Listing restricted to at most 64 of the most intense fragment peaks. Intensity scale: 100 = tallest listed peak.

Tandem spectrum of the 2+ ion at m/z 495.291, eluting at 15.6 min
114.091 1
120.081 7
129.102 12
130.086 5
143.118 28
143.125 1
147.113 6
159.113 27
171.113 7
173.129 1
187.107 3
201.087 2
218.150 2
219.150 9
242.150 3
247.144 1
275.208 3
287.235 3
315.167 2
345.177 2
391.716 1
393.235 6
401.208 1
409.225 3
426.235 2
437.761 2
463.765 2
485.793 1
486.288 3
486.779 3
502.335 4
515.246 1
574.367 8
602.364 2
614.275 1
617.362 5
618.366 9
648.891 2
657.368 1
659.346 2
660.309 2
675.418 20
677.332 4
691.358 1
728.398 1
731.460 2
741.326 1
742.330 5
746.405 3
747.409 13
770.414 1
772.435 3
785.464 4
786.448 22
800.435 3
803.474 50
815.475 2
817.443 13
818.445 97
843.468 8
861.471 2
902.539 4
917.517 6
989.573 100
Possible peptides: {"SVQTSRLAK": "confident, 99%"}
Modifications: none
Monoisotopic mass: 988.5665 Da
Explained intensity: 53%
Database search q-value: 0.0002
Protein match: Complement C1s subcomponent (C1S, P09871)
Peak labels:
y(1)-H2O	129.102
y(1)-NH3	130.086
y(1)	147.113
a(2)	159.113
b(2)	187.107
y(2)	218.150
b(3)	315.167
y(7)-H2O^2	393.235
prec-H2O^2	486.288
prec-NH3^2	486.779
y(5)	574.367
b(6)	659.346
y(6)	675.418
b(7)	772.435
y(7)-H2O	785.464
y(7)-NH3	786.448
y(7)	803.474
a(8)	815.475
b(8)	843.468
y(8)	902.539
prec	989.573
Probable second peptide in the scan: AVAEDGGLKK, charge 2, m/z 494.28; its peaks: b(2) 171.113, b(3) 242.150, y(2) 275.208, y(5) 502.335, y(6) 617.362, y(7) 746.405, y(8) 817.443

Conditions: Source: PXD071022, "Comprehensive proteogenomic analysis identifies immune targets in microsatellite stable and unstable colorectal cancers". Sample organism: Homo sapiens. Experimental condition: material: primary tumor tissue (colon); clinical group: colorectal adenocarcinoma; extract: HLA class I peptides (W6/32 immunoprecipitation). No protease was used to prepare these peptides. The experiment used Orbitrap Ascend as its mass spectrometer.